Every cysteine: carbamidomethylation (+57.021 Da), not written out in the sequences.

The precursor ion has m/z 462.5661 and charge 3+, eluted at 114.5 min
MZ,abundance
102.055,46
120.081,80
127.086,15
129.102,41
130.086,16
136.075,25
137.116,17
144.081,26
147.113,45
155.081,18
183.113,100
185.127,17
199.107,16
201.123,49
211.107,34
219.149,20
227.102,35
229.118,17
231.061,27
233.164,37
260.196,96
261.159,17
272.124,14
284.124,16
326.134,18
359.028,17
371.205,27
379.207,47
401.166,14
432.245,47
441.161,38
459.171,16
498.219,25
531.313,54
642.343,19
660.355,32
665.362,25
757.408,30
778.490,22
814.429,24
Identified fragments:
147.113 y1 +K
260.196 y2 +I
432.245 y4 +GD
531.313 y5 +V
660.355 y6 +E
757.408 y7 +P
379.207 y7^2
814.429 y8 +G
229.118 b2 +EV
459.171 b4 +DD
129.102 y1-18
130.086 y1-17
642.343 y6-18
211.107 b2-18
326.134 b3-18
441.161 b4-18
102.055 a1
201.123 a2
127.086 int GP-28
155.081 int GP
199.107 int PE-28
227.102 int PE
231.061 int DD
272.124 int VGD
284.124 int GPE
401.166 int DDLG
498.219 int PEVGD
Candidates:
1) EVDDLGPEVGDIK	near certain
Monoisotopic mass: 1384.6722 Da; Matched intensity: 66%; Cleavages seen: 9 of 12; Source protein: ATP-dependent RNA helicase DHX15 (DHX15, O43143); Residues: 372-384; Species: Homo sapiens

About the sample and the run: Sample species: Homo sapiens. Experimental condition: material: prostate tissue (FFPE radical prostatectomy); extract: whole cell protein extract, SAX fractionated; method: Super-SILAC spike-in reference, Q Exactive. Digestion protease: trypsin. Fragmentation method: HCD.